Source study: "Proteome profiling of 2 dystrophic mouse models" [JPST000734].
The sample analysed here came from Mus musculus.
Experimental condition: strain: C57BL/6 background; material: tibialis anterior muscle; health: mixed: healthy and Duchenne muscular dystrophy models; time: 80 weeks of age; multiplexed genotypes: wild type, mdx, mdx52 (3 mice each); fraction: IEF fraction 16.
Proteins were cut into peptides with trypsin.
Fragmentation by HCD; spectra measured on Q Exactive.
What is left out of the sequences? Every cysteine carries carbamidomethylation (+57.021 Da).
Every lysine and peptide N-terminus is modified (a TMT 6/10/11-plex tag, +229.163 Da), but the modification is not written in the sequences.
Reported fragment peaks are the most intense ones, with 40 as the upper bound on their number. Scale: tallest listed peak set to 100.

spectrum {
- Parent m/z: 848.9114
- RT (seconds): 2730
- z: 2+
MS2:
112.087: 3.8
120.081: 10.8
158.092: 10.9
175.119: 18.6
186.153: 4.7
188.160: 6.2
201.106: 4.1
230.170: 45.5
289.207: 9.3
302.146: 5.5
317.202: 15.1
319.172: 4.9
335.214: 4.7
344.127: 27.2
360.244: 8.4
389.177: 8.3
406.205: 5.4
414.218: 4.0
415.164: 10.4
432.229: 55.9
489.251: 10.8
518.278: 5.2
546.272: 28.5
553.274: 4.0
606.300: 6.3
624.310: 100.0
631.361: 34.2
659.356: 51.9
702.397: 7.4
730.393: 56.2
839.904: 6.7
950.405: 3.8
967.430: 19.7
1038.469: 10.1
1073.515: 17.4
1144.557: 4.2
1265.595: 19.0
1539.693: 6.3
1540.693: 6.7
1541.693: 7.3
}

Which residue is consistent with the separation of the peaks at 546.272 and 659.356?
Observed difference: 113.084. Matching residue: leucine or isoleucine (L/I). Residue mass: 113.084.

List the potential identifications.
SDGGLAPMDAFSGSR
P(correct): 99%

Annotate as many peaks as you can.
175.119,y1+
319.172,y3+
406.205,y4+
553.274,y5+
624.310,y6+
967.430,y9+
1038.469,y10+
1265.595,y13+
317.202,b1+
432.229,b2+
489.251,b3+
546.272,b4+
659.356,b5+
730.393,b6+
1073.515,b9+
1144.557,b10+
158.092,y1-NH3+
302.146,y3-NH3+
389.177,y4-NH3+
606.300,y6-H2O+
950.405,y9-NH3+
414.218,b2-H2O+
289.207,a1+
518.278,a4+
631.361,a5+
702.397,a6+
839.904,prec-H2O++
344.127,internal PMD
415.164,internal APMD
112.087,Imm-R-NH3
120.081,Imm-F
230.170,cleaved tag

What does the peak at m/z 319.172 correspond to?
The ion at m/z 319.172 is y3+, corresponding to the last 3 residues (GSR), charge 1+.

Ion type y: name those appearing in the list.
y1, y3, y4, y5, y6, y9, y10 and y13.

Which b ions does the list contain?
b1, b2, b3, b4, b5, b6, b9 and b10.